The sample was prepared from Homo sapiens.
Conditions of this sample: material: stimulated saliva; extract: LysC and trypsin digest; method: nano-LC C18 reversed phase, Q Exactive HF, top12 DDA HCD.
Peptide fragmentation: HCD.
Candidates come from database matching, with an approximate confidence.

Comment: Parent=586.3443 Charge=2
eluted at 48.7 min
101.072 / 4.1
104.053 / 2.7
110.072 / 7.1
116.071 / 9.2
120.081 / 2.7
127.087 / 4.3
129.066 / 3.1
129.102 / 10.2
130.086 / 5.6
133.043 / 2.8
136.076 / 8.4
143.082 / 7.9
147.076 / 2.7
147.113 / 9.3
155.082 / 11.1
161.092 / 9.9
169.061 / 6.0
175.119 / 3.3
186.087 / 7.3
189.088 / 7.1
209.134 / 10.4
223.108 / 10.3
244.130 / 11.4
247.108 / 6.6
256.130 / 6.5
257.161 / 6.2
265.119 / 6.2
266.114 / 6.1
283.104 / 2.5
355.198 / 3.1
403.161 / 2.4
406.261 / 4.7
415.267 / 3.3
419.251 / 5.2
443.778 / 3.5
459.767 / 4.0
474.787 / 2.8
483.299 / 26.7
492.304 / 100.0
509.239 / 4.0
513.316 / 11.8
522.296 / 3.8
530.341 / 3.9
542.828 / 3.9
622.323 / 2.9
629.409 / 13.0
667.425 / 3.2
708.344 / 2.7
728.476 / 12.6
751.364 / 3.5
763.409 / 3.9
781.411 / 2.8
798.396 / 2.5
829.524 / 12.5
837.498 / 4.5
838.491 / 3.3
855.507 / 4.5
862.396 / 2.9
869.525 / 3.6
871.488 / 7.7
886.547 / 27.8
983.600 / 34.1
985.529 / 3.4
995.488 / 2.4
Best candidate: STPGTVVRLNK
Conf.: 99%
PTMs: none
Elemental formula: C50H90N16O16
Monoisotopic mass: 1170.6721 Da
Precursor mass error: +1.7 ppm
Share of listed intensity explained: 64%
Backbone bonds with an ion: 8 of 10
Source protein: BPI fold-containing family B member 2 (BPIFB2, Q8N4F0)
Residues: 21-31
Species: Homo sapiens
Fragment annotation: y9²⁺ at 492.304, y9 at 983.600, y8 at 886.547, y9-H2O²⁺ at 483.299, y5 at 629.409, y6 at 728.476, y7 at 829.524, y4-NH3 at 513.316, y2-NH3 at 244.130, internal PG at 155.082, y1-H2O at 129.102, a2 at 161.092, y1 at 147.113, b2 at 189.088, internal TPG at 256.130, y1-NH3 at 130.086, y7-H2O²⁺ at 406.261, internal PG-CO at 127.087, y4 at 530.341, y10²⁺ at 542.828, y8-NH3 at 869.525, y8²⁺ at 443.778, y7²⁺ at 415.267, internal PGTV at 355.198